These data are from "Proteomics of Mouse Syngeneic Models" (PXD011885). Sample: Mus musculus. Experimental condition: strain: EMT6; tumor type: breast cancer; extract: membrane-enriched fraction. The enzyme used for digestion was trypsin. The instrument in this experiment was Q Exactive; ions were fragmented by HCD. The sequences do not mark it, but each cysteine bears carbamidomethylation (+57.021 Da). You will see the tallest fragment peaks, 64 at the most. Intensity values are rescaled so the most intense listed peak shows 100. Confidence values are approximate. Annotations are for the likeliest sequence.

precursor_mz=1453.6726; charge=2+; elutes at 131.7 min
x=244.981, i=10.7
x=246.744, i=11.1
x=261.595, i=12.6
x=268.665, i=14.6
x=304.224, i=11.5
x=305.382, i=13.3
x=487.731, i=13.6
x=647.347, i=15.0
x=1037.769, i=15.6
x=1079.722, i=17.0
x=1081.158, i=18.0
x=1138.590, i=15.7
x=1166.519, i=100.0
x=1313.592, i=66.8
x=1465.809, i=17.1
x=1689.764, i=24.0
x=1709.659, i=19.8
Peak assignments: y6 647.347, y10 1166.519, y11 1313.592, y14 1689.764
Sequence: VGVDPDQETYINYVFPCFDSAQSVR
P(correct): 0.60
Other candidates: -
Neutral mass: 2905.331 Da